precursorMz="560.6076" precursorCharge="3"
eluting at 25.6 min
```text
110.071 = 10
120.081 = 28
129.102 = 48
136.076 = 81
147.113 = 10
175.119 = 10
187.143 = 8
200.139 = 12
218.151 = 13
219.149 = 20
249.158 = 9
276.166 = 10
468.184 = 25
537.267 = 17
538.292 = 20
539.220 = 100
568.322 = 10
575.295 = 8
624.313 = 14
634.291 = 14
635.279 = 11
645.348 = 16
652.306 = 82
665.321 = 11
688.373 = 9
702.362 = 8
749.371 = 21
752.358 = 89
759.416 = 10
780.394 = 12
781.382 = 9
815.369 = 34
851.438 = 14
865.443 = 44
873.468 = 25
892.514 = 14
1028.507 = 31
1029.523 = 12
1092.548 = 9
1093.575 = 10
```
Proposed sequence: HSENALYLSQNFEK
ID confidence: very strong, 99%
Not ruled out: n/a
Formula: C74H110N20O25
Monoisotopic mass: 1678.7951 Da
Precursor error: +3.5 ppm
Intensity explained: 69%
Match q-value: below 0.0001
Source protein: Cystathionine gamma-lyase (Celly_3025, F0RCW0)
Protein's organism: Cellulophaga lytica
Observed mass: 1678.801 Da
Residues whose order the peaks leave open: H1-N4, N11-E13
Marked peaks:
539.220  b5
752.358  y6
652.306  b6
136.076  imm. Y
129.102  y1-H2O
865.443  y7
815.369  b7
1028.507  y8
120.081  imm. F
468.184  b4
537.267  y4
624.313  a6
634.291  b6-H2O
665.321  y5
635.279  b6-NH3
147.113  y1
110.071  imm. H

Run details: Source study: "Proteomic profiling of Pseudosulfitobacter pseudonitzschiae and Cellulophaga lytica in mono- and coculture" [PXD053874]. Organisms in this study: Cellulophaga lytica and Pseudosulfitobacter pseudonitzschiae. Sample conditions: material: cells from agar colonies; medium: RMAR agar (1.2% agar). Digestion protease: trypsin. Spectra were acquired by HCD fragmentation; the instrument was Orbitrap Exploris 480.